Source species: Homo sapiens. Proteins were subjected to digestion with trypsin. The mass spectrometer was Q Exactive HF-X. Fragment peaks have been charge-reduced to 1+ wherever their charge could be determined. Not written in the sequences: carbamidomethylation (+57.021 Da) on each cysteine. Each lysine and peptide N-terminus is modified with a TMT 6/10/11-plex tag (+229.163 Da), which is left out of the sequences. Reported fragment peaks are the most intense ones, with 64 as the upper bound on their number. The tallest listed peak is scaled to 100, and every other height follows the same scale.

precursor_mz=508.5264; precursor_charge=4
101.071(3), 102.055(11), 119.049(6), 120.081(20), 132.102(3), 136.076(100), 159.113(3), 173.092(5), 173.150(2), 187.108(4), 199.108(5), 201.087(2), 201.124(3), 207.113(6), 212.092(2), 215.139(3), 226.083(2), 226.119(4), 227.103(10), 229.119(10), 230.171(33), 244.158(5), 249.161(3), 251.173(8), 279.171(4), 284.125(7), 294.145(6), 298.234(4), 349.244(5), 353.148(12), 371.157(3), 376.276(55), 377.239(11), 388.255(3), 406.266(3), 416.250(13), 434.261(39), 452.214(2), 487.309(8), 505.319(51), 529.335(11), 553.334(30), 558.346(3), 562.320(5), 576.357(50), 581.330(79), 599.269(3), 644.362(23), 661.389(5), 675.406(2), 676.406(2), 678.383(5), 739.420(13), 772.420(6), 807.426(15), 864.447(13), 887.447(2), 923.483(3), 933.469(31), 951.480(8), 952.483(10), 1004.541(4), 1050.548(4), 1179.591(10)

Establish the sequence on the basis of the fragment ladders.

From precursor m/z 508.5264 and charge 4+, the neutral mass comes to 2030.076 Da.

y fragments, read from the C-terminus, starting with one water and one proton (19.018):
y1 376.276: +357.258 = K(+229.16)
y2 505.319: +129.043 = E
y3 576.357: +71.038 = A
y4 739.420: +163.063 = Y
Subtracting the last y ion from MH+: 1291.66 = a gap of unknown composition

With a proton (1.007) as the starting point, the b ladder from the N-terminus reads:
b1 377.239: +376.232 = F with the terminal +229.16
b2 434.261: +57.022 = G
b3 581.330: +147.069 = F
b4 678.383: +97.053 = P
b5 807.426: +129.043 = E
b6 864.447: +57.021 = G
b7 951.480: +87.033 = S
b8 1050.548: +99.068 = V
b9 1179.591: +129.043 = E

b 1179.591 plus y 739.420 differs from the neutral mass plus two protons by 113.08 = L/I

Assigned peptide FGFPEGSVELYAEK, theoretical mass 2030.077 Da. Caveat: nothing in these steps tells L from I.

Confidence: very high
Marked peaks: 102.055 E immonium | 120.081 F immonium | 136.076 Y immonium | 159.113 internal SV-CO | 173.092 internal AE-CO | 187.108 internal SV | 199.108 internal PE-CO | 201.087 internal AE | 201.124 internal VE-CO | 227.103 internal PE | 229.119 internal VE | 230.171 intact tag | 244.158 y2-H2O 2+ | 284.125 internal PEG | 349.244 a1 | 371.157 internal PEGS | 376.276 y1 | 377.239 b1 | 406.266 a2 | 416.250 b2-H2O | 434.261 b2 | 487.309 y2-H2O | 505.319 y2 | 553.334 a3 | 558.346 y3-H2O | 576.357 y3 | 581.330 b3 | 599.269 internal PEGSVE | 678.383 b4 | 739.420 y4 | 807.426 b5 | 864.447 b6 | 923.483 a7 | 933.469 b7-H2O | 951.480 b7 | 1050.548 b8 | 1179.591 b9